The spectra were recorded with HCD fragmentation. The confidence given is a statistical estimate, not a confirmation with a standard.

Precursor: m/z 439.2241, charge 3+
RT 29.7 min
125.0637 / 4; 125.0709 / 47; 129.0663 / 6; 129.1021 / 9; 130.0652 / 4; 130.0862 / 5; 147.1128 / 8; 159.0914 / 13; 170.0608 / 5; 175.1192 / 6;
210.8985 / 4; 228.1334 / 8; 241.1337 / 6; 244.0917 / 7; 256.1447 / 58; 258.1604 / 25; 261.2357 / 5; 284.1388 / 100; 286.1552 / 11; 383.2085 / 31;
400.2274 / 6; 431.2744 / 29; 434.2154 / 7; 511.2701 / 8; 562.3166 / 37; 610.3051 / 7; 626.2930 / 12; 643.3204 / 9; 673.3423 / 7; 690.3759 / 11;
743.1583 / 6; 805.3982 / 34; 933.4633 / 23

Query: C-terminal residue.
It is lysine (K).

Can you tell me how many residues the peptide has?
Number of residues: 10.

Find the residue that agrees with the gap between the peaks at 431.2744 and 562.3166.
Taking the difference yields 131.0422, in agreement with methionine (M), residue mass 131.0405.

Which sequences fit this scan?
PWVQDQMQRK
Est. probability: 0.99
Competing matches: n/a

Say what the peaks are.
ion	m/z
y1-H2O	129.1021
y1-NH3	130.0862
y1	147.1128
immonium W	159.0914
internal-VQ	228.1334
internal-QD	244.0917
a2	256.1447
internal-WV-CO	258.1604
b2	284.1388
internal-WV	286.1552
b3	383.2085
y3	431.2744
b4	511.2701
y4	562.3166
b5	626.2930
y5-NH3	673.3423
y5	690.3759
y6	805.3982
y7	933.4633

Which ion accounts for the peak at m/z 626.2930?
m/z 626.2930 is identified as b5, representing the first 5 residues (PWVQD), charge 1+.

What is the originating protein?
NudC domain-containing protein 2 (NUDCD2, Q8WVJ2), residues 112 to 121.